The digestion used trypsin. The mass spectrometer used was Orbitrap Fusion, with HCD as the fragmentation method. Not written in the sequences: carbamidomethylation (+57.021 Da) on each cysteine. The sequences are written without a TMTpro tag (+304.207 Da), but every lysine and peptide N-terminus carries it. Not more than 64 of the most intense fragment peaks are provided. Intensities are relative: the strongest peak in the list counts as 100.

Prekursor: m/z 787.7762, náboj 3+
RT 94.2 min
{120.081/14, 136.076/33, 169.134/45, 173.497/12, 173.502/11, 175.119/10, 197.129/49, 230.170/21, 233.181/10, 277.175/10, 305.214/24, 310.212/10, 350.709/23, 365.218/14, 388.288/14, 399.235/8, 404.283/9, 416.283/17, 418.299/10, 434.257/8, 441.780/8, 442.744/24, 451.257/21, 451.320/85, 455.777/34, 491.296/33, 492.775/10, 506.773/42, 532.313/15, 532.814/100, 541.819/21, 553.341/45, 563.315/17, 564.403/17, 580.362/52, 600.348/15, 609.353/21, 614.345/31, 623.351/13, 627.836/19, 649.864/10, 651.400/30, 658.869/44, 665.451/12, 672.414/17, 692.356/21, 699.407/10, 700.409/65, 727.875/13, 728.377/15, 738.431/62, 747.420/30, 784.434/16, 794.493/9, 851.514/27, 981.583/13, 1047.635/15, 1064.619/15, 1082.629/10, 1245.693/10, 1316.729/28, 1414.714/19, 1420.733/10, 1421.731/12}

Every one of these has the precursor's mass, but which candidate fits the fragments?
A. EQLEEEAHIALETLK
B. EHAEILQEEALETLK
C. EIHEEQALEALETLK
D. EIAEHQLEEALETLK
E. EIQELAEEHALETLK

D
Ion types: b and y; matched: 7 for A, 10 for B, 8 for C, 12 for D and 7 for E.

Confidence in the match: 99%
Identified fragments: 305.214 = intact tag, 434.257 = b1, 442.744 = b5++, 451.320 = y1, 506.773 = b6++, 563.315 = b7++, 564.403 = y2, 627.836 = b8++, 665.451 = y3, 692.356 = b9++, 727.875 = b10++, 728.377 = b10++ isotope, 747.420 = b4, 794.493 = y4